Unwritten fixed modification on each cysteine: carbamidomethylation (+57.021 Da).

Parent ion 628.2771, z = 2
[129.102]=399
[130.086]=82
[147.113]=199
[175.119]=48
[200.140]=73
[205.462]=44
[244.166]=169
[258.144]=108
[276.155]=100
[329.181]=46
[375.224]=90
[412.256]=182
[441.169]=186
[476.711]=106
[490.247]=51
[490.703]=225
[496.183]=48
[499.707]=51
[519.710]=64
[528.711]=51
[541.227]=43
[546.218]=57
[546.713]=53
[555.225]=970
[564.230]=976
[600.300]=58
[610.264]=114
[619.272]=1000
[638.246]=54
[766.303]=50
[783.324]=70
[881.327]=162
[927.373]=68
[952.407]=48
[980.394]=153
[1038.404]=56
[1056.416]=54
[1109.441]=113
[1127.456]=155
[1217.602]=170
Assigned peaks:
* 129.102 = y1-H2O
* 130.086 = y1-NH3
* 147.113 = y1
* 200.140 = b2
* 258.144 = y2-H2O
* 276.155 = y2
* 329.181 = b3
* 375.224 = y3
* 441.169 = b8(2+)
* 490.247 = y4
* 490.703 = b9(2+)
* 519.710 = y9-H2O(2+)
* 528.711 = y9(2+)
* 546.218 = b10-H2O(2+)
* 546.713 = b10-NH3(2+)
* 555.225 = b10(2+)
* 600.300 = y5-H2O
* 619.272 = parent-H2O(2+)
* 638.246 = b6
* 766.303 = b7
* 881.327 = b8
* 927.373 = y8
* 952.407 = a9
* 980.394 = b9
* 1038.404 = y9-H2O
* 1056.416 = y9
* 1109.441 = b10
Assignment: AKEAAEQDVEK and a calcium ion in place of two protons (+37.947 Da), position not fixed by the fragments 0.90
From protein: Large ribosomal subunit protein eL13 (RPL13, P26373)
Precursor neutral mass: 1254.540 Da

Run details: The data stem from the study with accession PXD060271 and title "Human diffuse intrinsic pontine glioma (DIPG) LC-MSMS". The sample was prepared from Homo sapiens. The protease here was trypsin. Instrument: Q Exactive HF; fragmentation: HCD.